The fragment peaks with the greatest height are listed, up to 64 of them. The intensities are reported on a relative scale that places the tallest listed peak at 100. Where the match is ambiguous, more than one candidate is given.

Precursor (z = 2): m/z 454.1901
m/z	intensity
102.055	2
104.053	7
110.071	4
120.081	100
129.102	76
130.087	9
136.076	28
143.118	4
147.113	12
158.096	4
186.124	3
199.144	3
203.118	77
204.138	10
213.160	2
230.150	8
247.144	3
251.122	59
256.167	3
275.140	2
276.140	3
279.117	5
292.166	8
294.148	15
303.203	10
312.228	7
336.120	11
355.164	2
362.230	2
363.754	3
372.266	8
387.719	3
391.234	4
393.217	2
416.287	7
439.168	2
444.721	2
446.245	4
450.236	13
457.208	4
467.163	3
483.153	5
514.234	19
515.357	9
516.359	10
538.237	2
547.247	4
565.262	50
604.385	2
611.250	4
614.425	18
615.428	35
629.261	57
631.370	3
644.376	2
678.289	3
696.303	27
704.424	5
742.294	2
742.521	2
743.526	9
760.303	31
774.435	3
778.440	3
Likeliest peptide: FMDGYM[+15.9949]K
How sure: 99%
Alternatives: none
PTMs: oxidation on M6; Formula: C40H58N8O12S2; Error: +4.5 ppm; Explained intensity: 65%; Bond coverage: 6 of 6; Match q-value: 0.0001; Organism: Methanococcus maripaludis; Residues whose order the peaks leave open: none
Matched peaks: 120.081: Imm-F; 129.102: y1-H2O; 251.122: a2; 629.261: y5; 565.262: y5-CH4SO; 760.303: y6; 136.076: Imm-Y; 696.303: y6-CH4SO; 514.234: y4; 294.148: y2; 450.236: y4-CH4SO; 147.113: y1; 336.120: int. DGY; 130.087: y1-NH3; 230.150: y2-CH4SO; 104.053: Imm-M; 483.153: int. DGYM[+15.9949]; 279.117: b2; 457.208: y3; 611.250: y5-H2O; 276.140: y2-H2O; 467.163: int. MDGY; 742.294: y6-H2O
Probable co-eluting peptide: YKVVLVGK [z=2] - 292.166: b2; 303.203: y3; 391.234: b3; 416.287: y4; 515.357: y5; 614.425: y6; 742.521: y7

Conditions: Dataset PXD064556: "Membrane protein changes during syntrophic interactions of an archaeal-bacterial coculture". Species listed for the study: Nitratidesulfovibrio vulgaris str. Hildenborough and Methanococcus maripaludis S2. The sample: treatment: monoculture; material: whole cells; medium: CCMA medium, anaerobic, 37 °C; time: stationary phase. The proteins had been digested by trypsin. Acquired on Orbitrap Exploris 480 with HCD.